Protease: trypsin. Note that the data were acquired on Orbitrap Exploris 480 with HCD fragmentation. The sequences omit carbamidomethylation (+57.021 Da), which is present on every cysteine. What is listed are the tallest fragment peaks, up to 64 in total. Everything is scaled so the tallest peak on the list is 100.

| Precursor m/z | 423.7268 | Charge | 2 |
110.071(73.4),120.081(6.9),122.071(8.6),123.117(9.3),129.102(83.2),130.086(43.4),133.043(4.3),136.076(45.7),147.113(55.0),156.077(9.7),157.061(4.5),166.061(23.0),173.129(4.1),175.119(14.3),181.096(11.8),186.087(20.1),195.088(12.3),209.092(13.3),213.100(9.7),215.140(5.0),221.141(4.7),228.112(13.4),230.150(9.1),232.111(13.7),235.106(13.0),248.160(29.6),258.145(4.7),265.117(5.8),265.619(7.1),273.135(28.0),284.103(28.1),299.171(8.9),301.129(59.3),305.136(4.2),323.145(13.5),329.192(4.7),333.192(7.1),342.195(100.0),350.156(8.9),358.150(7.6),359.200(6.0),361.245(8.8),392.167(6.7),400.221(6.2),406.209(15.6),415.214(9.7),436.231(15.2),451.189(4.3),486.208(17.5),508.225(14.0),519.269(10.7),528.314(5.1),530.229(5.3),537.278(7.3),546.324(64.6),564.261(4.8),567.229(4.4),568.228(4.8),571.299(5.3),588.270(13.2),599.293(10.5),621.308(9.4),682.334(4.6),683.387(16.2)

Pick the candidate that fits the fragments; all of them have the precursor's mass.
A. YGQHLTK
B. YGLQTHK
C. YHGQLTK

It's C: YHGQLTK.

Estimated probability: 99%
Matched peaks: immonium H at 110.071, y1-H2O at 129.102, y1-NH3 at 130.086, immonium Y at 136.076, y1 at 147.113, int GQ at 186.087, int HG at 195.088, int LT at 215.140, y2-H2O at 230.150, y2 at 248.160, a2 at 273.135, int GQL at 299.171, b2 at 301.129, int HGQ at 323.145, y6-H2O^2+ at 333.192, y6^2+ at 342.195, b3 at 358.150, y3 at 361.245, int GQLT at 400.221, precursor-NH3^2+ at 415.214, int HGQL at 436.231, b4 at 486.208, y5-H2O at 528.314, y5 at 546.324, a5 at 571.299, b5 at 599.293, b6-H2O at 682.334, y6 at 683.387